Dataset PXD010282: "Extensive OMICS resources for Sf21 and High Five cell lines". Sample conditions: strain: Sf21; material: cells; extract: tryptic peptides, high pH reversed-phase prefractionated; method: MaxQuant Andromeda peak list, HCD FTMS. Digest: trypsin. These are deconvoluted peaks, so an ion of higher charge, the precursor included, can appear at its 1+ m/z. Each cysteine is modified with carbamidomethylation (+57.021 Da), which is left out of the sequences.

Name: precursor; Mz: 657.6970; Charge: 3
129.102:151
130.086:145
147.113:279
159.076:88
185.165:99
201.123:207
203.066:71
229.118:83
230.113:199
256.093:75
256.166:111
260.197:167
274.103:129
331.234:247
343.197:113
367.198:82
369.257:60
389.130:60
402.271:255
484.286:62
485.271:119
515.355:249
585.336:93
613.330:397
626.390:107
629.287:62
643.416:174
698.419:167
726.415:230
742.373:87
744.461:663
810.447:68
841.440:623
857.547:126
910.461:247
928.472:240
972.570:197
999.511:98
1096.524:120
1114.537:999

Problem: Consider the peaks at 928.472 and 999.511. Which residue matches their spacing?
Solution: The residue matching the gap of 71.039 is alanine (A), residue mass 71.037.

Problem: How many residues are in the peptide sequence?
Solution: A total of 18 residues.

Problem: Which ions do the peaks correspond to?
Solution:
m/z 147.113: y1 +K
m/z 260.197: y2 +L
m/z 331.234: y3 +A
m/z 402.271: y4 +A
m/z 515.355: y5 +L
m/z 643.416: y6 +Q
m/z 744.461: y7 +T
m/z 857.547: y8 +I
m/z 972.570: y9 +D
m/z 369.257: b3 +VLR
m/z 484.286: b4 +D
m/z 613.330: b5 +E
m/z 726.415: b6 +I
m/z 841.440: b7 +D
m/z 928.472: b8 +S
m/z 999.511: b9 +A
m/z 1114.537: b10 +D
m/z 129.102: y1-H2O
m/z 130.086: y1-NH3
m/z 626.390: y6-NH3
m/z 910.461: b8-H2O
m/z 1096.524: b10-H2O
m/z 185.165: a2
m/z 585.336: a5
m/z 698.419: a6
m/z 159.076: int SA
m/z 201.123: int ID-CO
m/z 203.066: int DS
m/z 229.118: int ID
m/z 230.113: int TQ
m/z 256.093: int DSA-H2O
m/z 256.166: int LAA
m/z 274.103: int DSA
m/z 343.197: int ITQ
m/z 389.130: int DSAD

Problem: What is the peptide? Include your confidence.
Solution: VLRDEIDSADITQLAALK, probability 99%

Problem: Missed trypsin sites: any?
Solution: Yes, 1; the enzyme did not cut after R3.

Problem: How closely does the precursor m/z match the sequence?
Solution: The calculated value is m/z 657.6967, and the resulting error is +0.4 ppm.

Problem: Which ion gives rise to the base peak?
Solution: Ion b10 is the peak at m/z 1114.537: the first 10 residues (VLRDEIDSAD), charge 1+.